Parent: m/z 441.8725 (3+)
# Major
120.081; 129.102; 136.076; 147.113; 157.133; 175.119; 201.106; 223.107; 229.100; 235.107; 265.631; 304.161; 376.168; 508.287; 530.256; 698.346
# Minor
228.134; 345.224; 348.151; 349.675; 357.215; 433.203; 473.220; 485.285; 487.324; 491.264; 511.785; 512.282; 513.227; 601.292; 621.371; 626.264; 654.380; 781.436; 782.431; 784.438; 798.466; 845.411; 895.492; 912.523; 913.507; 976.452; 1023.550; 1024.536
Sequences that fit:
1) SYPMFPAPEER (prob. 0.99)
Chemical formula: C60H86N14O18S; Monoisotopic mass: 1322.5965 Da; Precursor mass error: -0.6 ppm; Explained intensity: 68%; Protein: Cleavage and polyadenylation specificity factor subunit 2 (Cpsf2, O35218); Position in protein: 460-470; Species: Mus musculus; Neutral mass: 1322.596 Da
Explained peaks:
* 120.081 = imm F
* 136.076 = imm Y
* 175.119 = y1
* 201.106 = internal-PM-CO
* 223.107 = a2
* 229.100 = internal-PM
* 265.631 = y4^2+
* 304.161 = y2
* 348.151 = b3
* 349.675 = y6^2+
* 376.168 = internal-PMF
* 433.203 = y3
* 473.220 = internal-PMFP
* 513.227 = y4-NH3
* 530.256 = y4
* 601.292 = y5
* 626.264 = b5
* 698.346 = y6
* 845.411 = y7
* 976.452 = y8

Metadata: Derived from Mus musculus. Conditions of this sample: material: nuclear extract; extract: GFP-trap immunoprecipitate. Digested with trypsin. Note that the data were acquired on Q Exactive HF-X with HCD fragmentation.